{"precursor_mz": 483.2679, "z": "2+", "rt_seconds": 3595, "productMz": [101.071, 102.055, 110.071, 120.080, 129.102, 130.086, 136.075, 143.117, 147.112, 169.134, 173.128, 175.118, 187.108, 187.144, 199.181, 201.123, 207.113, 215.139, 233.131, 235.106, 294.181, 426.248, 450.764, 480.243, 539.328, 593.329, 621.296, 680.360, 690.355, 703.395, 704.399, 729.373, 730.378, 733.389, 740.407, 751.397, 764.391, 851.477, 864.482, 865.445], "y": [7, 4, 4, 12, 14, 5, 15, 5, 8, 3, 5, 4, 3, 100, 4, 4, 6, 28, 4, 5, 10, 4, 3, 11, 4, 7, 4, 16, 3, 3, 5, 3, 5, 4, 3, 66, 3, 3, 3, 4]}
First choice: TLASIGEFK
Probability correct: 99%
Close rivals: none
Modifications: none
Theoretical neutral mass: 964.5229 Da
Precursor error: -1.8 ppm
Explained intensity: 73%
Bonds covered: 7 of 8
Residues whose order the peaks leave open: G6-E7
Ions assigned: 147.112: y1 +K, 294.181: y2 +F, 480.243: y4 +GE, 593.329: y5 +I, 680.360: y6 +S, 751.397: y7 +A, 864.482: y8 +L, 215.139: b2 +TL, 129.102: y1-H2O, 130.086: y1-NH3, 733.389: y7-H2O, 187.144: a2, 173.128: internal SI-CO, 201.123: internal SI, 102.055: Imm-E, 120.080: Imm-F

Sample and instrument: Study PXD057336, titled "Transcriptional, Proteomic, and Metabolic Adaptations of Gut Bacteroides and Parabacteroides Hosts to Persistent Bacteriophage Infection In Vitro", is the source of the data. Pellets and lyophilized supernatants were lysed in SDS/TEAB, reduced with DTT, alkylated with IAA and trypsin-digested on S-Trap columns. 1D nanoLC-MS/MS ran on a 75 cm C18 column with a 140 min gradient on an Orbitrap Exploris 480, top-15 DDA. Protease: trypsin. The fragmentation method was HCD, and the measurements were made on Orbitrap Exploris 480.